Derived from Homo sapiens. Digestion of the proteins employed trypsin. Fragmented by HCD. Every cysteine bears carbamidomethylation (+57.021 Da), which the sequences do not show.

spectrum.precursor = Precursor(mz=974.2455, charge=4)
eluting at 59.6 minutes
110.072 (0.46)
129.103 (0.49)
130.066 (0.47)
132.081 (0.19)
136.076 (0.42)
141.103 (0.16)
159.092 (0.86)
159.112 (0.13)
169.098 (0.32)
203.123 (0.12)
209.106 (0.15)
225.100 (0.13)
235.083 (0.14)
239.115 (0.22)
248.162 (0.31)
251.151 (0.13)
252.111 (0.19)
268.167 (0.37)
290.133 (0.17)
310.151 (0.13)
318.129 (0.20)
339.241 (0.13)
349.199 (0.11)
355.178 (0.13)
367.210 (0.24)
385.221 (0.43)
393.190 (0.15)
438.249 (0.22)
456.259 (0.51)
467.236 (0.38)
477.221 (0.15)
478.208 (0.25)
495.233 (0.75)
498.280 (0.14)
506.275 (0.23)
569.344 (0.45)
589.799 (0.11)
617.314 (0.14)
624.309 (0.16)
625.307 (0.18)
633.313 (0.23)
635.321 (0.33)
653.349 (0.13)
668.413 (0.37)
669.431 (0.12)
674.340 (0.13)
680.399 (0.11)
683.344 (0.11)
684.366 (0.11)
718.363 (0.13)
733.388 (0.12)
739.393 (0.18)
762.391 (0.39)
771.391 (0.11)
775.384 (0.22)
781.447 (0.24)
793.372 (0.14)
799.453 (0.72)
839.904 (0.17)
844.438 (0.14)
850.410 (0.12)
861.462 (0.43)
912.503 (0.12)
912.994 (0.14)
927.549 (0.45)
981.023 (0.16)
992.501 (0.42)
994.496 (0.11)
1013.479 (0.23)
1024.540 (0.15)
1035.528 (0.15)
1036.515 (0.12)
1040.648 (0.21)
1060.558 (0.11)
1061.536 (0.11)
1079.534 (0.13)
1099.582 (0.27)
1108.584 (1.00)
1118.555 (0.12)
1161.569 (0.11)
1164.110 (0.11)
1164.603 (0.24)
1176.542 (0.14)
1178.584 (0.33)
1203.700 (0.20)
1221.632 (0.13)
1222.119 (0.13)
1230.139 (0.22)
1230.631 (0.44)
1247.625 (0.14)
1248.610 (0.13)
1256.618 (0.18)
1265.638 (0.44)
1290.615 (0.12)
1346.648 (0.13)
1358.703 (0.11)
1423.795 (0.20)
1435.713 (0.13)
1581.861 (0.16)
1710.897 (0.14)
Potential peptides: {"DKNHPAVVMWSVANEPASHLESAGYYLKMVIAHTK": 0.98}
Modified residues: none
Formula: C175H269N47O50S2
Mass error: +3.5 ppm
Explained intensity: 77%
Cleavages seen: 24 of 34
Protein match: Beta-glucuronidase (GUSB, P08236)
Position in protein: 437-471
Neutral mass: 3892.953 Da
Residues the ladder does not order: D1-H4, P5-V7, P16-A17, S22-A23, G24-Y25, Y26-L27, T34-K35
Labelled peaks: 248.162 is y(2), 385.221 is y(3), 456.259 is y(4), 569.344 is y(5), 668.413 is y(6), 799.453 is y(7), 927.549 is y(8), 1203.700 is y(10), 1423.795 is y(12), 1581.861 is y(14), 1710.897 is y(15), 912.503 is y(16)^2, 981.023 is y(17)^2, 1024.540 is y(18)^2, 1108.584 is y(20)^2, 739.393 is y(20)^3, 1230.139 is y(22)^2, 1265.638 is y(23)^2, 1358.703 is y(25)^2, 495.233 is b(4), 762.391 is b(7), 861.462 is b(8), 992.501 is b(9), 1178.584 is b(10), 589.799 is b(10)^2, 633.313 is b(11)^2, 1435.713 is b(13), 718.363 is b(13)^2, 775.384 is b(14)^2, 839.904 is b(15)^2, 129.103 is y(1)-H2O, 367.210 is y(3)-H2O, 438.249 is y(4)-H2O, 781.447 is y(7)-H2O, 1099.582 is y(20)-H2O^2, 1164.110 is y(21)-H2O^2, 1164.603 is y(21)-NH3^2, 477.221 is b(4)-H2O, 478.208 is b(4)-NH3, 239.115 is b(4)-H2O^2, 844.438 is b(8)-NH3, 1161.569 is b(10)-NH3, 624.309 is b(11)-H2O^2, 674.340 is b(12)-NH3^2, 467.236 is a(4), 141.103 is internal-PA-CO, 169.098 is internal-PA, 209.106 is internal-AH, 225.100 is internal-SH, 251.151 is internal-HL, 252.111 is internal-NH, 268.167 is internal-PAV, 290.133 is internal-MW-CO, 310.151 is internal-AHT, 318.129 is internal-MW, 393.190 is internal-PASH, 498.280 is internal-PAVVM, 506.275 is internal-PASHL, 635.321 is internal-PASHLE, 110.072 is Imm-H, 136.076 is Imm-Y, 159.092 is Imm-W, 1230.631 is y(22)^2+i